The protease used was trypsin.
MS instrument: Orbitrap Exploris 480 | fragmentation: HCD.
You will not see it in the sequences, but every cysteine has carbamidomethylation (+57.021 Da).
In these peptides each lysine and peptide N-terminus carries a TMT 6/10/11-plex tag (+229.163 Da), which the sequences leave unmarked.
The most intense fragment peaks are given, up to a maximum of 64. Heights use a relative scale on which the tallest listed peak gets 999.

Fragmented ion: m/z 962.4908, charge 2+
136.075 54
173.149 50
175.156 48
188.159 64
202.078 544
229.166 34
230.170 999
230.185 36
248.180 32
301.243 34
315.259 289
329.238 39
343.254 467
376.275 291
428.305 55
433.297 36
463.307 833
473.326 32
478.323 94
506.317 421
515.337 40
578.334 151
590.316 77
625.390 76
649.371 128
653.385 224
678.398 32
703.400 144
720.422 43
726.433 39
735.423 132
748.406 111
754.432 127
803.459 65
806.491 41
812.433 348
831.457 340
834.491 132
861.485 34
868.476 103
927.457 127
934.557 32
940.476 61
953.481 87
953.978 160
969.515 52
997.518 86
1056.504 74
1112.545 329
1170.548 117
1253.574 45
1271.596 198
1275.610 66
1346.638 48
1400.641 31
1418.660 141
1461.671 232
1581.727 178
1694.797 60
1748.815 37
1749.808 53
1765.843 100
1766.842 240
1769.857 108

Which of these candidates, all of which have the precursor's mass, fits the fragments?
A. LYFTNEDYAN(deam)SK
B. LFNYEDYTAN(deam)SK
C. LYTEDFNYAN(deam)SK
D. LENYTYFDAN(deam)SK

A, sequence LYFTNEDYAN(deam)SK. Counting the matched b and y ions gives 21 for A, 9 for B, 13 for C and 9 for D.

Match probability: 99%
Interpreted peaks: imm. Y 136.075, intact tag 230.170, a1 315.259, b1 343.254, y1 376.275, y2 463.307, a2 478.323, b2 506.317, y3 578.334, a3 625.390, y4 649.371, b3 653.385, a4 726.433, b4 754.432, y5 812.433, b5 868.476, y6 927.457, precursor-H2O^2 953.481, precursor-NH3^2 953.978, b6 997.518, y7 1056.504, b7 1112.545, y8 1170.548, y9-H2O 1253.574, y9 1271.596, b8 1275.610, b9 1346.638, y10-H2O 1400.641, y10 1418.660, b10 1461.671, y11 1581.727